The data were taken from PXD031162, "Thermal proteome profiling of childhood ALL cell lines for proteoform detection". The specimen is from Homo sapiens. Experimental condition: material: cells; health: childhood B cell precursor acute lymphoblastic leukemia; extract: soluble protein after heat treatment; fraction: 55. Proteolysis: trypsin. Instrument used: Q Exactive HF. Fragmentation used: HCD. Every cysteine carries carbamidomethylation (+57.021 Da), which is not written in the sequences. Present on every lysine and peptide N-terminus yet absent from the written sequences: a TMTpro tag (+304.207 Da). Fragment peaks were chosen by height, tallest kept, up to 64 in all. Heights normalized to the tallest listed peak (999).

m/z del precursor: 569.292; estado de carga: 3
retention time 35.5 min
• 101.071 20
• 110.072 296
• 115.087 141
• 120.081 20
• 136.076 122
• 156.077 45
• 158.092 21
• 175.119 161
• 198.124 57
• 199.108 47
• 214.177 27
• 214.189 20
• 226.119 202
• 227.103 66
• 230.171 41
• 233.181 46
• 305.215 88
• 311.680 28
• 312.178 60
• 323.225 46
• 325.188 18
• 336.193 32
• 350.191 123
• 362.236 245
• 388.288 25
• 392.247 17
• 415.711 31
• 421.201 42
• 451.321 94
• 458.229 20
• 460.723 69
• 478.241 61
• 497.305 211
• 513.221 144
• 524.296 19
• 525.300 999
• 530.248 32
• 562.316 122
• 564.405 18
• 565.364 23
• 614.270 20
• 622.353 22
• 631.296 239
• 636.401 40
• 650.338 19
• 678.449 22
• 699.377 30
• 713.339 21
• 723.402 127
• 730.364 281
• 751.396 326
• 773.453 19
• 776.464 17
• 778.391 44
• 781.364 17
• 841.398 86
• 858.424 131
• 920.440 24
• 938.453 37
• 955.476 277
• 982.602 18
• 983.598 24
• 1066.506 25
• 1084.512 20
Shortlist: {"GYPEPQVTW(diox)HR": 0.90}
PTMs: dioxidation on W9
Matched intensity: 78%
Protein match: Myosin light chain kinase, smooth muscle (MYLK, Q15746)
Residues: 58-68
Organism: Homo sapiens
Residues whose order the peaks leave open: none
What each peak is:
• 101.071 20 = Imm-Q
• 110.072 296 = Imm-H
• 115.087 141 = n/a
• 120.081 20 = n/a
• 136.076 122 = Imm-Y
• 156.077 45 = n/a
• 158.092 21 = y1-17
• 175.119 161 = y1
• 198.124 57 = int PQ-28
• 199.108 47 = int PE-28
• 214.177 27 = n/a
• 214.189 20 = n/a
• 226.119 202 = int PQ
• 227.103 66 = int PE
• 230.171 41 = n/a
• 233.181 46 = n/a
• 305.215 88 = cleaved tag
• 311.680 28 = n/a
• 312.178 60 = y2
• 323.225 46 = n/a
• 325.188 18 = int PQV
• 336.193 32 = n/a
• 350.191 123 = n/a
• 362.236 245 = b1
• 388.288 25 = n/a
• 392.247 17 = n/a
• 415.711 31 = n/a
• 421.201 42 = y6-17^2
• 451.321 94 = n/a
• 458.229 20 = n/a
• 460.723 69 = n/a
• 478.241 61 = y7^2
• 497.305 211 = a2
• 513.221 144 = y3-17
• 524.296 19 = n/a
• 525.300 999 = b2
• 530.248 32 = y3
• 562.316 122 = n/a
• 564.405 18 = n/a
• 565.364 23 = n/a
• 614.270 20 = y4-17
• 622.353 22 = b3
• 631.296 239 = y4
• 636.401 40 = n/a
• 650.338 19 = n/a
• 678.449 22 = n/a
• 699.377 30 = n/a
• 713.339 21 = y5-17
• 723.402 127 = a4
• 730.364 281 = y5
• 751.396 326 = b4
• 773.453 19 = n/a
• 776.464 17 = n/a
• 778.391 44 = n/a
• 781.364 17 = int PQVTW(diox)H
• 841.398 86 = y6-17
• 858.424 131 = y6
• 920.440 24 = n/a
• 938.453 37 = y7-17
• 955.476 277 = y7
• 982.602 18 = n/a
• 983.598 24 = n/a
• 1066.506 25 = y8-18
• 1084.512 20 = y8